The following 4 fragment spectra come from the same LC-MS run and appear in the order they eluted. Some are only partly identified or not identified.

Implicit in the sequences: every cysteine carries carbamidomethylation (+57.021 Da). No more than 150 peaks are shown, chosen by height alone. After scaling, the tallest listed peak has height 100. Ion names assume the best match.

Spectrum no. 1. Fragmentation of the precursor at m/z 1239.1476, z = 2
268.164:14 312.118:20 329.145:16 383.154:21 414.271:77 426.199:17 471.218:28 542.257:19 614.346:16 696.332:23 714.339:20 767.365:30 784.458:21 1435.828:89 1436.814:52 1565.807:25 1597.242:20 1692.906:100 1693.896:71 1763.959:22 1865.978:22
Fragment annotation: 414.271 [y4] | 614.346 [y6 +AE] | 784.458 [y8 +AV] | 1435.828 [y15] | 1692.906 [y18 +GAE] | 1763.959 [y19 +A] | 471.218 [b5] | 542.257 [b6 +A] | 714.339 [b8 +AT] | 383.154 [b4-NH3] | 696.332 [b8-H2O] | 767.365 [b9-H2O] | 268.164 [PAV internal] | 329.145 [AQE internal] | 1693.896 [y18 13C]
Match: AAQEAAATAGAEPAVVADVAVAEPVAK, 90%
Intensity explained: 78%
Species: Pseudomonas aeruginosa
Neutral mass: 2476.281 Da

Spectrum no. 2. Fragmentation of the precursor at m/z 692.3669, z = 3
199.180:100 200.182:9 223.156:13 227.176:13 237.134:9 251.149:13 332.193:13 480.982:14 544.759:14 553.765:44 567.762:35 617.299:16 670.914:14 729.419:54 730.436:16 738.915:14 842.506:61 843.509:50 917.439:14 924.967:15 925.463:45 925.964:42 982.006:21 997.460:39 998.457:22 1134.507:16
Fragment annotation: 332.193 [y4] | 729.419 [y8] | 842.506 [y9 +I] | 924.967 [y18++] | 227.176 [b2 +LL] | 997.460 [b9] | 1134.507 [b10 +H] | 567.762 [b10++] | 617.299 [b11++ +V] | 199.180 [a2] | 237.134 [HV internal] | 200.182 [a2 13C] | 843.509 [y9 13C] | 998.457 [b9 13C]
Match: LLENEAAFSHVIALNVGGAK plus a sodium ion in place of a proton (+21.982 Da), site not determined, 40%
Neutral mass: 2074.079 Da

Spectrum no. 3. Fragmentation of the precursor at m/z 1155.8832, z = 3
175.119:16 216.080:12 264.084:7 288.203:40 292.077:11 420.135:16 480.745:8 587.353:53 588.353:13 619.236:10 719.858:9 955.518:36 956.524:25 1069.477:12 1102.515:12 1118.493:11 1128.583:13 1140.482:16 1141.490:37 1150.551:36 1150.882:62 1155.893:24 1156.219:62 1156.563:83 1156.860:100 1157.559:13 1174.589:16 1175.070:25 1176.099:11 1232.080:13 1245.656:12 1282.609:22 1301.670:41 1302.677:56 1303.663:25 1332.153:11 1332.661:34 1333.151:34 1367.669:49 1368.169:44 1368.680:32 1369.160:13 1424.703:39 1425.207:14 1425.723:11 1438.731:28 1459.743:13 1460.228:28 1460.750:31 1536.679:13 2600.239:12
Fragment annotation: 175.119 [y1 +R] | 288.203 [y2 +I] | 587.353 [y5 +VAE] | 955.518 [y9] | 1301.670 [y13] | 1438.731 [y14 +H] | 719.858 [y14++] | 1174.589 [y22++] | 1232.080 [y23++ +D] | 1332.153 [y25++ +TV] | 1367.669 [y26++ +A] | 1459.743 [y28++ +AL] | 292.077 [b2 +CM] | 420.135 [b3 +Q] | 619.236 [b5 +QA] | 1118.493 [b10] | 1536.679 [b14] | 1102.515 [b20-H2O++] | 264.084 [a2] | 588.353 [y5 13C] | 956.524 [y9 13C] | 1302.677 [y13 13C] | 1332.661 [y25++ 13C] | 1368.169 [y26++ 13C] | 1368.680 [y26++ 13C2]
Match: CMQQALATVDAPIDYLNTHGTSTPVGDVAEIR + a sodium ion in place of a proton (+21.982 Da) (site open), 40%
Neutral mass: 3464.628 Da

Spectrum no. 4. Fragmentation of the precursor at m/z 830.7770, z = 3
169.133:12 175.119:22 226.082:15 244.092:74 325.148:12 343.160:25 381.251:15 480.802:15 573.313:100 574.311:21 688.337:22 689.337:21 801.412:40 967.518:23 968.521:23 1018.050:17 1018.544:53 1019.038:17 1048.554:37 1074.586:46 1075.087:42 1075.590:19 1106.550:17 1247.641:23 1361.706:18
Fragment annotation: 175.119 [y1 +R] | 573.313 [y5] | 688.337 [y6 +D] | 801.412 [y7 +L] | 967.518 [y17++] | 1018.050 [y18++ +T] | 1074.586 [y19++ +L] | 244.092 [b2 +EN] | 343.160 [b3 +V] | 1247.641 [b11] | 226.082 [b2-H2O] | 325.148 [b3-H2O] | 574.311 [y5 13C] | 1075.087 [y19++ 13C] | 1075.590 [y19++ 13C2]
Match: ENVLTVDDLILPVFVLDGVNQR + a sodium ion in place of a proton (+21.982 Da) (site open), 40%
Neutral mass: 2489.309 Da

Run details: Sample: Pseudomonas aeruginosa PAO1. Cell pellets lysed in HEPES/SDS, benzonase, DTT/iodoacetamide, magnetic bead (SP3-like) clean-up, trypsin digestion; C18 nanoLC 240-min gradient on Q Exactive, DDA top10 and DIA 24 m/z windows. The digestion used trypsin. Acquisition was done on Q Exactive.